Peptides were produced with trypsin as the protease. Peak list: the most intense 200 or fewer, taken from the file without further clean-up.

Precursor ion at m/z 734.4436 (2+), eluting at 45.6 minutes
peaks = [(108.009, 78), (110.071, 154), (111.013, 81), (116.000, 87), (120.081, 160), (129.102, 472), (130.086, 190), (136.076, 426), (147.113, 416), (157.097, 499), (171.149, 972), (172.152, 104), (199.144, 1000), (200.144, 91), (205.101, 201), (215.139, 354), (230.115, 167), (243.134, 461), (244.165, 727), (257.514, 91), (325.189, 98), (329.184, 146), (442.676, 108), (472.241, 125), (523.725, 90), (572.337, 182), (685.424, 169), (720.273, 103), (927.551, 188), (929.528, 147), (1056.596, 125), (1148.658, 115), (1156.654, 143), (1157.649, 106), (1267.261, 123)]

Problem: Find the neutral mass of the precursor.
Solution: The neutral mass is 1466.873 Da, from (m/z − 1.00728) × 2.

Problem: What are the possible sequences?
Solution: VVITQEILSQLPK
Confidence: 0.99
Close rivals: none

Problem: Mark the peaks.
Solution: 129.102: y1-H2O | 130.086: y1-NH3 | 147.113: y1 | 171.149: a2 | 172.152: a2+i | 199.144: b2 | 215.139: internal IT | 230.115: internal TQ | 243.134: internal EI | 244.165: y2 | 329.184: internal LSQ | 472.241: internal ITQE | 572.337: y5 | 685.424: y6 | 927.551: y8 | 1156.654: y10 | 1157.649: y10+i

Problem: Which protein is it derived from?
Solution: Hydroxyacid dehydrogenase (BB406_02910, A0AAE5NYS7, Helicobacter pylori), residues 55 to 67 (shared; other genes: 9).

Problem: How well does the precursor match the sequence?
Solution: The calculated m/z equals 734.4427; accordingly, the error equals +1.2 ppm.

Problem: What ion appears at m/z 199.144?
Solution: m/z 199.144 is assigned as b2, that is, the first 2 residues (VV), charge 1+.